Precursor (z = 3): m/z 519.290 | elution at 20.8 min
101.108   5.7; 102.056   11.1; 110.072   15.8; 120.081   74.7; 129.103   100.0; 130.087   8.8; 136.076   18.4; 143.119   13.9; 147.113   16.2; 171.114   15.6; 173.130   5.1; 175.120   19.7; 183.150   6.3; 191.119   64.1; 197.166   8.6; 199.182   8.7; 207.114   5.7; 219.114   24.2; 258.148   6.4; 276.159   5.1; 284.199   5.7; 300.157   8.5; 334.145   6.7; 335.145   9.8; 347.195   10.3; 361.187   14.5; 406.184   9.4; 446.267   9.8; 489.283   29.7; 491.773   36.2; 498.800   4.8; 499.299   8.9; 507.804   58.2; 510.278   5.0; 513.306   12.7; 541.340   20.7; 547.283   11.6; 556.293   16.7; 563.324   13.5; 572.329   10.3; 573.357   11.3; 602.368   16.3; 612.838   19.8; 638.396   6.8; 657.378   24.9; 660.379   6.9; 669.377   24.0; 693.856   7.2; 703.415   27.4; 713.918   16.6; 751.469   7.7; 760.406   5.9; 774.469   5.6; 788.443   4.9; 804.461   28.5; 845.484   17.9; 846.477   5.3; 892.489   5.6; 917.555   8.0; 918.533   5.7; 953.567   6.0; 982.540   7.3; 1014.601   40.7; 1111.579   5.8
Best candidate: AFLIEHGQTIVAEK (99%)
Modifications: none | Formula: C71H114N18O21 | Calculated mass: 1554.8406 Da | Protein: Negative regulator of genetic competence (DEACI_0239, A0A8S0Y094) | Protein positions: 169-182 | Species: Acididesulfobacillus acetoxydans
Marked peaks:
immonium K 101.108
immonium E 102.056
immonium H 110.072
immonium F 120.081
y1-H2O 129.103
y1-NH3 130.087
y1 147.113
a2 191.119
b2 219.114
y2-H2O 258.148
y2 276.159
internal IVA 284.199
internal VAE 300.157
y3 347.195
y4 446.267
y9^2+ 491.773
y5-H2O 541.340
b10-NH3^2+ 547.283
y10^2+ 556.293
y11^2+ 612.838
y12-H2O^2+ 660.379
y12^2+ 669.377
y7 788.443
y8 845.484
y9 982.540
y10 1111.579
Likely also present: KLGLEPLTTLKADR, 3+, precursor 518.98. Ions: y1 175.120, y3 361.187, y4 489.283, y5 602.368, b6 638.396, y6 703.415, y7 804.461, y8 917.555, y9 1014.601

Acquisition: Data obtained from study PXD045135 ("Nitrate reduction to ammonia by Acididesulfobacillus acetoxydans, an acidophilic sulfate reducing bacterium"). Source species: Acididesulfobacillus acetoxydans. Conditions of this sample: strain: DSM 29876; material: cells; medium: anoxic basal medium with glycerol and yeast extract; time: mid-exponential phase; treatment: nitrate as electron acceptor (20 mM nitrate). Digestion of the proteins employed trypsin. These are HCD spectra acquired on Orbitrap Exploris 480.